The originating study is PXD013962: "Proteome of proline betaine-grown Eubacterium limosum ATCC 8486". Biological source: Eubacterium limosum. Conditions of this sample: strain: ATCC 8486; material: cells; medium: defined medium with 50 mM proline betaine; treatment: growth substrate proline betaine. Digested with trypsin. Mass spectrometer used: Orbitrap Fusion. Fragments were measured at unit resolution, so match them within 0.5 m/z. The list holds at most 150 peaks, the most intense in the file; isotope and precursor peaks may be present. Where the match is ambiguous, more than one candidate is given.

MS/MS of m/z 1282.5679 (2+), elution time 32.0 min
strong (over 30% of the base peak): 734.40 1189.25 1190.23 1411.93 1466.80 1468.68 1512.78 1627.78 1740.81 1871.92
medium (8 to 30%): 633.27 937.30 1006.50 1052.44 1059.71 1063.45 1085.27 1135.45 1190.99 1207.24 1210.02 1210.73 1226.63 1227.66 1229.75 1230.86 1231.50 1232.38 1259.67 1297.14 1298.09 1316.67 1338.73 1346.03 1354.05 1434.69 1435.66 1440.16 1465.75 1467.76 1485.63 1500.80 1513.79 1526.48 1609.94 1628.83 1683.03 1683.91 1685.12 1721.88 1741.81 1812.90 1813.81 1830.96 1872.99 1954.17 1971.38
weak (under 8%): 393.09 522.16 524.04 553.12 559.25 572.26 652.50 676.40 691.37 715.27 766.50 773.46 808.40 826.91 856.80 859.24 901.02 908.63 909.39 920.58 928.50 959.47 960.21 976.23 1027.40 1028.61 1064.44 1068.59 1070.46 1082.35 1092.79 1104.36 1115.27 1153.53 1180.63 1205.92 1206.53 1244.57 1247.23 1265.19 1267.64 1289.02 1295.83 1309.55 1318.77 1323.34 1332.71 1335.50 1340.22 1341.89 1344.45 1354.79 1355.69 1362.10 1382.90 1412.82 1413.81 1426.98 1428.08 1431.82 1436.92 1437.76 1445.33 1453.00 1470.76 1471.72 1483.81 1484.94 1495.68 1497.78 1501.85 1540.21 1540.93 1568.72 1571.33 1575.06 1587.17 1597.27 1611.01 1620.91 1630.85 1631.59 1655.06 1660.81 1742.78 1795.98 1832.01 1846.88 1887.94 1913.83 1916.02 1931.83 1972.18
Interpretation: GNC(+57.02)DFVMLDTGQYETVTSNDAVK
Estimated confidence: firm
Modifications: carbamidomethylation on C3
Calculated mass: 2563.1207 Da
Error: +0.2 ppm
Cleavages seen: 10 of 22
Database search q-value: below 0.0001
Neutral mass: 2563.121 Da
Order not shown by the fragments: G1-D4, F5-V6, G11-Q12, E14-V16, S18-K23
Annotated peaks: 633.27 is y6 | 676.40 is b6-NH3 | 734.40 is y7 | 909.39 is a8 | 937.30 is b8 | 1052.44 is b9 | 1059.71 is y19^2+ | 1063.45 is y10 | 1064.44 is y10 isotope | 1135.45 is b10-H2O | 1153.53 is b10 | 1226.63 is y11 | 1227.66 is y11 isotope | 1411.93 is y13 | 1412.82 is y13 isotope | 1495.68 is y14-NH3 | 1512.78 is y14 | 1513.79 is y14 isotope | 1627.78 is y15 | 1628.83 is y15 isotope | 1740.81 is y16 | 1741.81 is y16 isotope | 1871.92 is y17 | 1872.99 is y17 isotope | 1913.83 is b17-H2O | 1931.83 is b17